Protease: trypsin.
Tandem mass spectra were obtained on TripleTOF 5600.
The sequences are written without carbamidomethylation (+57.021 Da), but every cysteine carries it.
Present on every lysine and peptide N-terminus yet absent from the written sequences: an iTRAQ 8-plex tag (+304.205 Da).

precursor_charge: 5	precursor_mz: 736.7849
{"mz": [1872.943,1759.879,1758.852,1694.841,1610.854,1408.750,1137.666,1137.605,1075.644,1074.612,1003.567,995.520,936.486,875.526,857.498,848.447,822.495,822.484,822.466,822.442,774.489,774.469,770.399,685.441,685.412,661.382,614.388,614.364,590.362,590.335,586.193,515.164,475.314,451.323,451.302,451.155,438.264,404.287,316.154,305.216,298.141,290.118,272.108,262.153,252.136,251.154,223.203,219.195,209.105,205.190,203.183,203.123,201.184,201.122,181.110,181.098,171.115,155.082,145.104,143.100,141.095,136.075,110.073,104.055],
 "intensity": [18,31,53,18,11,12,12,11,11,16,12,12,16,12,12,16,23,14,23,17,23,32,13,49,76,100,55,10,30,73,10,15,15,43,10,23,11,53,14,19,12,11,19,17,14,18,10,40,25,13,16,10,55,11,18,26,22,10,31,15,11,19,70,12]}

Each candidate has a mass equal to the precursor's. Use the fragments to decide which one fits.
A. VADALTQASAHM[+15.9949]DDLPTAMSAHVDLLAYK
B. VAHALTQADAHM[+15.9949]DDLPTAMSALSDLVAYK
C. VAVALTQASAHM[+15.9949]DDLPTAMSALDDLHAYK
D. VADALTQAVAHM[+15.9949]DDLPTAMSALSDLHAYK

D; VADALTQAVAHM[+15.9949]DDLPTAMSALSDLHAYK. Matched b and y fragment ions: 11 for A, 5 for B, 6 for C and 18 for D.

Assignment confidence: 98%
Annotation: 451.323 -> y1; 614.388 -> y2; 685.412 -> y3; 822.484 -> y4; 1137.605 -> y7; 1408.750 -> y10; 770.399 -> y11++; 1610.854 -> y12; 404.287 -> b1; 475.314 -> b2; 590.335 -> b3; 661.382 -> b4; 774.469 -> b5; 875.526 -> b6; 1003.567 -> b7; 1074.612 -> b8; 1758.852 -> b14; 936.486 -> b15++; 1694.841 -> y13-NH3; 857.498 -> b6-H2O; 181.110 -> int(AH-CO); 201.122 -> int(LS); 209.105 -> int(AH); 272.108 -> int(AMS-H2O); 290.118 -> int(AMS); 104.055 -> imm. M; 110.073 -> imm. H; 136.075 -> imm. Y